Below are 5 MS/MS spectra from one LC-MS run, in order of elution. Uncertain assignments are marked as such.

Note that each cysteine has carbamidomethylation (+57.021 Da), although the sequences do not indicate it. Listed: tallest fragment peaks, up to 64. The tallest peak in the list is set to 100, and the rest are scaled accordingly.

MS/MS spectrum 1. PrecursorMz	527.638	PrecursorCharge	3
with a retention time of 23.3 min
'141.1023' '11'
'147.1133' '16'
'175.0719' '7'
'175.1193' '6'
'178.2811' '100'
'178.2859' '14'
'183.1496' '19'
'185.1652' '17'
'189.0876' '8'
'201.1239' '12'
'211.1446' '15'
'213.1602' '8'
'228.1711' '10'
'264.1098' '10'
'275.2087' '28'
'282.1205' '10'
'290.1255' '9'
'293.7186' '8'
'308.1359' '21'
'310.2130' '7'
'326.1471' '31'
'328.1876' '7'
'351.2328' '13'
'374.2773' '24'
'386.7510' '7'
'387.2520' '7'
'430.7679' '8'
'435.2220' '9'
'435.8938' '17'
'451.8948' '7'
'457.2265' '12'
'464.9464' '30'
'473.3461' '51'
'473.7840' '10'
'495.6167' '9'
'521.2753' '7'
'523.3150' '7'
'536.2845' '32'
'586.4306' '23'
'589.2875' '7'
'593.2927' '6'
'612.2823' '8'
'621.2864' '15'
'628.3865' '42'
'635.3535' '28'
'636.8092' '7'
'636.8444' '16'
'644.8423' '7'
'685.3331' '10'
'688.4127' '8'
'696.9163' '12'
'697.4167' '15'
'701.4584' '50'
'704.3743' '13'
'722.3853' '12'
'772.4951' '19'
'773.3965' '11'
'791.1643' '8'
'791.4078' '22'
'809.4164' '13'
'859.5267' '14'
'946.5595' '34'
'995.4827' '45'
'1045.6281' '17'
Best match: STHPIVSSADIVVKK
Certainty: 99%
Peak annotations: 147.1133 y1, 175.0719 internal-SS, 183.1496 internal-PI-CO, 185.1652 internal-IV-CO, 189.0876 b2, 211.1446 internal-PI, 213.1602 internal-IV, 228.1711 internal-VK, 275.2087 y2, 293.7186 y5^2, 308.1359 b3-H2O, 310.2130 internal-PIV, 326.1471 b3, 328.1876 internal-DIV, 351.2328 y6^2, 374.2773 y3, 386.7510 y7^2, 464.9464 y13^3, 473.3461 y4, 473.7840 y9^2, 523.3150 y10^2, 536.2845 b5, 586.4306 y5, 628.3865 y12^2, 635.3535 b6, 696.9163 y13^2, 697.4167 y13^2 isotope, 701.4584 y6, 704.3743 b7-H2O, 722.3853 b7, 772.4951 y7, 791.4078 b8-H2O, 809.4164 b8, 859.5267 y8, 946.5595 y9, 995.4827 b10, 1045.6281 y10

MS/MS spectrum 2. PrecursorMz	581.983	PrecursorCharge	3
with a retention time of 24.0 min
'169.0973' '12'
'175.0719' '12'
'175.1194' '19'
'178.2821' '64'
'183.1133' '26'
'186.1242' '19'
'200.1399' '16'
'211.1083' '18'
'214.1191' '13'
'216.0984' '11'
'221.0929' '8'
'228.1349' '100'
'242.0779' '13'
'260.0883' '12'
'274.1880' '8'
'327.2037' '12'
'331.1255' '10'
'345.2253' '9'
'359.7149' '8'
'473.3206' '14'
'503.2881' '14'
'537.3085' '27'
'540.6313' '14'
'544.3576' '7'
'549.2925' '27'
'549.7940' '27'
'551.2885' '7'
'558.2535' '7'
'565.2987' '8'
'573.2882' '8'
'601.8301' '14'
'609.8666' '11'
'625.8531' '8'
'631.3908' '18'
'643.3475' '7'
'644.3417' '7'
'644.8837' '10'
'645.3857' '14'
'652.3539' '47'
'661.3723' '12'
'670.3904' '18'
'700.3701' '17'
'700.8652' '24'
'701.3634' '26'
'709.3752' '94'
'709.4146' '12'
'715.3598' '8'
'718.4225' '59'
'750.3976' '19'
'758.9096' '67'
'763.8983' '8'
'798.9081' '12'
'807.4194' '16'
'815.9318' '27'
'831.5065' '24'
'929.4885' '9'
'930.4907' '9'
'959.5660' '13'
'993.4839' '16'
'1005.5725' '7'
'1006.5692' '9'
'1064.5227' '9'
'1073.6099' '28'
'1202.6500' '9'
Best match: INVNTENQISSAKAVR
Certainty: 99%
Peak annotations: 175.0719 internal-SS, 175.1194 y1, 186.1242 internal-NV-CO, 200.1399 a2, 211.1083 b2-NH3, 214.1191 internal-NV, 216.0984 internal-NT, 228.1349 b2, 274.1880 y2, 327.2037 b3, 345.2253 y3, 359.7149 y7^2, 473.3206 y4, 537.3085 y10^2, 544.3576 y5, 601.8301 y11^2, 631.3908 y6, 643.3475 y12-H2O^2, 652.3539 y12^2, 700.3701 b13^2, 700.8652 y13-NH3^2, 701.3634 y13-NH3^2 isotope, 709.3752 y13^2, 718.4225 y7, 750.3976 y14-NH3^2, 758.9096 y14^2, 807.4194 y15-NH3^2, 815.9318 y15^2, 831.5065 y8, 959.5660 y9, 1073.6099 y10, 1202.6500 y11

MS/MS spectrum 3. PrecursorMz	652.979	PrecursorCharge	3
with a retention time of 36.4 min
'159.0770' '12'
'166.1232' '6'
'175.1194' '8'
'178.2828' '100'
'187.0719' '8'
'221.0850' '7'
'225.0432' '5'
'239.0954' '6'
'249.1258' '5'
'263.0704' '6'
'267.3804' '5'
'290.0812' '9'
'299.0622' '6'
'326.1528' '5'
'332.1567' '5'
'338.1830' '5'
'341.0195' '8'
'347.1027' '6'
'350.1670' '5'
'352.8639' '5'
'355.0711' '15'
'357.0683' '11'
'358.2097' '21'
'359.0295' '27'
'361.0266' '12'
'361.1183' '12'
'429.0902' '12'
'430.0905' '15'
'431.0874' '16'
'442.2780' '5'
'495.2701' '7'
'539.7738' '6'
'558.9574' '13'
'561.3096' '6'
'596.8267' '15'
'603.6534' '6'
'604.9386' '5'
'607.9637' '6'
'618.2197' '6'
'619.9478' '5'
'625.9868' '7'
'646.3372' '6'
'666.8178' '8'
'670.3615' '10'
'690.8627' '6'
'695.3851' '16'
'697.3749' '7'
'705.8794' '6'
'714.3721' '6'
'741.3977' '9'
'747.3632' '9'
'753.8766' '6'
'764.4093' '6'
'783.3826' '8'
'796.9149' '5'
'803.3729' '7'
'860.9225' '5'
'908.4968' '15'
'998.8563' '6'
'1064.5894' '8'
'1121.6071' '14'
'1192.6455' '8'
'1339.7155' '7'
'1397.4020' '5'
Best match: GECEAAFAGGVNVSIHPNK
Certainty: 99%
Peak annotations: 159.0770 a2, 187.0719 b2, 338.1830 internal-SIH, 347.1027 b3, 358.2097 y3, 361.1183 internal-CEA, 495.2701 y4, 561.3096 y11^2, 596.8267 y12^2, 618.2197 b6, 670.3615 y13^2, 695.3851 y6, 705.8794 y14^2, 741.3977 y15^2, 796.9149 y16-H2O^2, 908.4968 y8, 1064.5894 y10, 1121.6071 y11, 1192.6455 y12, 1339.7155 y13

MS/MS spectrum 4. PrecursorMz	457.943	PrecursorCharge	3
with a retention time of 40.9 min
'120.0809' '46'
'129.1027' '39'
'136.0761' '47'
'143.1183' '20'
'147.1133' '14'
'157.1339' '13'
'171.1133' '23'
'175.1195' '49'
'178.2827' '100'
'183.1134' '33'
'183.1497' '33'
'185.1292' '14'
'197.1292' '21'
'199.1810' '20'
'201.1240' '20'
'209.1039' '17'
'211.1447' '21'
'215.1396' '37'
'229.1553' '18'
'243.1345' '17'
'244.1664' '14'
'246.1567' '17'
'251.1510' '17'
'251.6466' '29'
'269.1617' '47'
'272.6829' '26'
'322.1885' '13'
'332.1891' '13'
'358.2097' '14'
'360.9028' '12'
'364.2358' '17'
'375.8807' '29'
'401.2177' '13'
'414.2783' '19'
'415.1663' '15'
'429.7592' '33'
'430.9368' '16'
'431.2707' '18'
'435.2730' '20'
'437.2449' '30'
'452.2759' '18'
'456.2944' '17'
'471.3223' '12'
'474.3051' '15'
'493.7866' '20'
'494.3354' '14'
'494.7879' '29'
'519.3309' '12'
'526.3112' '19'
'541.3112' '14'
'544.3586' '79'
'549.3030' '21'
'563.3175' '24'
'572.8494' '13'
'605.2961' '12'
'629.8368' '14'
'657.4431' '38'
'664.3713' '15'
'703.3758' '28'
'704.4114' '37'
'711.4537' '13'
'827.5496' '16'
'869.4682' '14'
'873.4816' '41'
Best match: QVGM(+15.99)IGLLGAIKR
Certainty: 99%
Peak annotations: 175.1195 y1, 272.6829 y5^2, 414.2783 y8^2, 415.1663 b4-NH3, 544.3586 y5, 572.8494 y11^2, 657.4431 y6, 827.5496 y8

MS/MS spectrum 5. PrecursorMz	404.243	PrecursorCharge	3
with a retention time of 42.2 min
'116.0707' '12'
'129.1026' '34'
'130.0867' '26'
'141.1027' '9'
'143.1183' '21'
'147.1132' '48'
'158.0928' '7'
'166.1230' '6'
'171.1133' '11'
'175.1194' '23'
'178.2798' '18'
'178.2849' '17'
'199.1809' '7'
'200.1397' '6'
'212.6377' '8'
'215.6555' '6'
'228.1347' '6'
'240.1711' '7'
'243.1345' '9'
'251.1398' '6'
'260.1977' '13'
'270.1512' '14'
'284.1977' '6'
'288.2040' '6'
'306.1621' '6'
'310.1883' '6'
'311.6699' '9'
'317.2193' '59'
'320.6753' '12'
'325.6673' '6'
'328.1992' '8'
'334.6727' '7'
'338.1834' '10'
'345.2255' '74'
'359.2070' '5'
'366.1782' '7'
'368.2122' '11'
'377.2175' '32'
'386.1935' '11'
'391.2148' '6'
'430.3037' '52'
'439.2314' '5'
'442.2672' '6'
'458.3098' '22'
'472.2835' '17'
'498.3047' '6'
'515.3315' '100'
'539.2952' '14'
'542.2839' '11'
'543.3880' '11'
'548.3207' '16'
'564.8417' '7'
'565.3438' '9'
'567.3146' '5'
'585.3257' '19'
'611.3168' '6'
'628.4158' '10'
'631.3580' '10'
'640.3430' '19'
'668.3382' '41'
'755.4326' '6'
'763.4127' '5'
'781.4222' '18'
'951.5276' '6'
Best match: no peptide assigned

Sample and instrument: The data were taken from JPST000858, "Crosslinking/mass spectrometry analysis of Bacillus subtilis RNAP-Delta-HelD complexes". Sample details: organism: Bacillus subtilis; material: purified RNA polymerase complex; genotype: RNAP from helD and rpoE (delta) deletion strain; treatment: delta added; extract: SEC-enriched crosslinked peptides; fraction: SEC fraction 9. Proteins were subjected to digestion with trypsin. Spectra from Orbitrap Fusion Lumos.